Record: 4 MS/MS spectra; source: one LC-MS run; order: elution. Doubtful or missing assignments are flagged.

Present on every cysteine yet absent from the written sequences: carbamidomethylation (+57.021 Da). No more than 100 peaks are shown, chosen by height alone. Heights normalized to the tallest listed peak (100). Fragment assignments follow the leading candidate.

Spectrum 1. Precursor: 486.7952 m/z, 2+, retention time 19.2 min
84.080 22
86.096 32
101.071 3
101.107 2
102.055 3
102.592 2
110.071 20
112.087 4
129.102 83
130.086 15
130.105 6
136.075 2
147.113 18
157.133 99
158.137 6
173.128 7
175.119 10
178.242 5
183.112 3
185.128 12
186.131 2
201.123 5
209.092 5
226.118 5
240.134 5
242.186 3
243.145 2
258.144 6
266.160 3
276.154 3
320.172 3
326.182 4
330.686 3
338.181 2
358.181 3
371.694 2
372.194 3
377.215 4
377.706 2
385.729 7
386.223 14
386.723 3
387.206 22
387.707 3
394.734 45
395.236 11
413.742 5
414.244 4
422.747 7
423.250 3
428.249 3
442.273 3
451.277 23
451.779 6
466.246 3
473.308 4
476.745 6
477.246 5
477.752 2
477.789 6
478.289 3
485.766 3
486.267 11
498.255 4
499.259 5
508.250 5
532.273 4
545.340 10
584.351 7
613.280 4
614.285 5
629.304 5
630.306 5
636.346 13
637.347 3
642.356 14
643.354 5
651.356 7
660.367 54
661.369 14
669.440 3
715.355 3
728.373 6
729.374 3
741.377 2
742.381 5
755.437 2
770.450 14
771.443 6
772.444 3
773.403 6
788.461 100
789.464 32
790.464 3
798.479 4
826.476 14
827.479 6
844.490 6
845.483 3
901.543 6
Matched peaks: immonium K-NH3 (84.080), immonium L/I (86.096), immonium K (101.107), immonium E (102.055), immonium R-NH3 (112.087), y1-H2O (129.102), y1-NH3 (130.086), y1-H2O 13C (130.105), y1 (147.113), a2 (157.133), a2 13C (158.137), b2 (185.128), b2 13C (186.131), int IK (242.186), y2-H2O (258.144), y2 (276.154), y5(2+) (330.686), y6-H2O(2+) (385.729), y6-NH3(2+) (386.223), y6-NH3(2+) 13C (386.723), y6(2+) (394.734), y6(2+) 13C (395.236), b7(2+) (413.742), b7(2+) 13C (414.244), b4 (428.249), y7-H2O(2+) (442.273), y7(2+) (451.277), y7(2+) 13C (451.779), precursor-H2O(2+) (477.789), precursor-H2O(2+) 13C (478.289), y4 (545.340), b5 (584.351), y5-H2O (642.356), y5-H2O 13C (643.354), y5 (660.367), y5 13C (661.369), y6-H2O (770.450), y6 (788.461), y6 13C (789.464), y6 13C2 (790.464), a7 (798.479), b7 (826.476), b7 13C (827.479), y7 (901.543)
Peptide matches:
1. AIKDRIEK	highly likely, 95%

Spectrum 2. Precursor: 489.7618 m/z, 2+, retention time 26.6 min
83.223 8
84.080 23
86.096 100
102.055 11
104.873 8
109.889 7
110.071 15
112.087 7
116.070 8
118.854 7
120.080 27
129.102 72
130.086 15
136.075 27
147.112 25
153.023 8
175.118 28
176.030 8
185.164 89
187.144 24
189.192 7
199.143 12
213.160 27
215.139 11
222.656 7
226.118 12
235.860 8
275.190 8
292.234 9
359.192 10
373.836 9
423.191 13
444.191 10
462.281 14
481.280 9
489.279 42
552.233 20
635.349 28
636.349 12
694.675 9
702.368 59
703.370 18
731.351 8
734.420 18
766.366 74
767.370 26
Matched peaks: immonium K-NH3 (84.080), immonium L/I (86.096), immonium E (102.055), y1-H2O (129.102), y1-NH3 (130.086), y1 (147.112), a2 (185.164), int IT-CO (187.144), b2 (213.160), int IT (215.139), y3-CH4SO (359.192), y3 (423.191), y4 (552.233), y6-CH4SO (702.368), y6-CH4SO 13C (703.370), y6 (766.366), y6 13C (767.370)
Peptide matches:
1. VITLEM[+15.9949]EK	more likely than not, 70%

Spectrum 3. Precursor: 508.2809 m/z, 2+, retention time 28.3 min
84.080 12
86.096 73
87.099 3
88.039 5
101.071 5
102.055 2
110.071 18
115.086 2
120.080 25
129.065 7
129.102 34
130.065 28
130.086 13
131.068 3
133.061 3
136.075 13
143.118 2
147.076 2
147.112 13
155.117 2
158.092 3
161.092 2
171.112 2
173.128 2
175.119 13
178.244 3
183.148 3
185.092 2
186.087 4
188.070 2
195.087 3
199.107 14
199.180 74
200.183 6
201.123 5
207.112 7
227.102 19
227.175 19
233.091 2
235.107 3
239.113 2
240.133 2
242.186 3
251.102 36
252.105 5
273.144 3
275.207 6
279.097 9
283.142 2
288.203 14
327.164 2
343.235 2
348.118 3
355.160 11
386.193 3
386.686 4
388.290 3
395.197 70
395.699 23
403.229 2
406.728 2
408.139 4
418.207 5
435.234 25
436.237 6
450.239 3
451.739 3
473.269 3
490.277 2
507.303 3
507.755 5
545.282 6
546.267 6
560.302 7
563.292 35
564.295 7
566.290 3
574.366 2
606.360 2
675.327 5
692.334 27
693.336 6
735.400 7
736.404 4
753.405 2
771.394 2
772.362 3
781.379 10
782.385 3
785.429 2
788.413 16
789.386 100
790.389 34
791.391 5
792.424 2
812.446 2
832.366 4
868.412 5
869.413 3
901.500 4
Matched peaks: immonium L/I (86.096), immonium L/I 13C (87.099), immonium Q (101.071), immonium E (102.055), immonium Y (136.075), y1-NH3 (158.092), y1 (175.119), int PE-CO (199.107), a2 (199.180), a2 13C (200.183), int PE (227.102), b2 (227.175), int PEQ (355.160), y6-H2O(2+) (386.193), y6-NH3(2+) (386.686), y6(2+) (395.197), y6(2+) 13C (395.699), y3-NH3 (418.207), y3 (435.234), y3 13C (436.237), y7(2+) (451.739), y4-H2O (545.282), y4-NH3 (546.267), y4 (563.292), y4 13C (564.295), y5 (692.334), y5 13C (693.336), y6-NH3 (772.362), y6 (789.386), y6 13C (790.389), y6 13C2 (791.391)
Peptide matches:
1. ILPEQPYR	highly likely, 95%
Looks chimeric with: IILDSPTQK, charge 2, m/z 507.79; its peaks: y1 (147.112), y4 (473.269), y5 (560.302), y6 (675.327), y7 (788.413), y8 (901.500)

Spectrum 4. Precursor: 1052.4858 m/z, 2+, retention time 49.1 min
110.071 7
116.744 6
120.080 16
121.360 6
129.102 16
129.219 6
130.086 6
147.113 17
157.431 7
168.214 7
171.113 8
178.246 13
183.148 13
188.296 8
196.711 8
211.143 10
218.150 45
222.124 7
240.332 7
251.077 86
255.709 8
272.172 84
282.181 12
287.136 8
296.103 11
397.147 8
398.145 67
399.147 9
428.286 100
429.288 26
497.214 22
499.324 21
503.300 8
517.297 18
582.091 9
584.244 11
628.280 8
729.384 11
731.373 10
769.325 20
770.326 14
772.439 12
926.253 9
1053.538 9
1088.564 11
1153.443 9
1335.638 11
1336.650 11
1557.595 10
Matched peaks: none made
Peptide matches: no reliable match

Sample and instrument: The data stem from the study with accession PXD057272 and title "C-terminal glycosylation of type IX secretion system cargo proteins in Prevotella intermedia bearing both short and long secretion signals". The sample was sourced from Prevotella intermedia ATCC 25611 = DSM 20706. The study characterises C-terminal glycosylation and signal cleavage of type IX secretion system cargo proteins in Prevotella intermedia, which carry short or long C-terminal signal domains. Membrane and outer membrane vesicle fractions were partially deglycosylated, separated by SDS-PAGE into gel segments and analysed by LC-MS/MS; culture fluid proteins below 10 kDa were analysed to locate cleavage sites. Proteolysis was carried out with trypsin. Instrument | Orbitrap Fusion Lumos.